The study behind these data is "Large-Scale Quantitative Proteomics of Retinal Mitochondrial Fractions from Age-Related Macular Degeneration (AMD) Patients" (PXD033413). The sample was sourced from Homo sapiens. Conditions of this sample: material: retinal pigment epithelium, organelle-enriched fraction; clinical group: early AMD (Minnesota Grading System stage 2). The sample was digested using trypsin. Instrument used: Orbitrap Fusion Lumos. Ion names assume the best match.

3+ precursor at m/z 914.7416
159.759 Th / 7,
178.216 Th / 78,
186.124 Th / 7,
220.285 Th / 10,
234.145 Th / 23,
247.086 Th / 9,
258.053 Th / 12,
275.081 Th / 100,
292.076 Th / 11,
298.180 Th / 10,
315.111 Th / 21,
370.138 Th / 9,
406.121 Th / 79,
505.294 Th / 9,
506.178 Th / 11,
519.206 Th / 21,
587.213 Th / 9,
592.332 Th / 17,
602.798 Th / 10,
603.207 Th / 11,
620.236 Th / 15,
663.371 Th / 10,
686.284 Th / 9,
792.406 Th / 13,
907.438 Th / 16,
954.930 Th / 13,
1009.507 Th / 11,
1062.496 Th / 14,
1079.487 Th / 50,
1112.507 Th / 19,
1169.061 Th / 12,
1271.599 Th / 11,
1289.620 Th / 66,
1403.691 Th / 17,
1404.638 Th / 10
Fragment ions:
234.15  y2
505.29  y5
592.33  y6
663.37  y7
792.41  y8
907.44  y9
1079.49  y11
1289.62  y13
1403.69  y14
954.93  y18 2+
1112.51  y21 2+
1169.06  y22 2+
275.08  b2
406.12  b3
519.21  b4
1271.60  y13-H2O
258.05  b2-NH3
247.09  a2
186.12  int GK
Candidate peptides:
- NC[+57.0215]MLTTIC[+57.0215]C[+57.0215]GKNPLGDDEASATVSK (prob. 99%)
Elemental formula: C109H184N32O42S4 | Monoisotopic mass: 2741.2129 Da | Precursor mass error: -3.6 ppm | Measured neutral mass: 2741.203 Da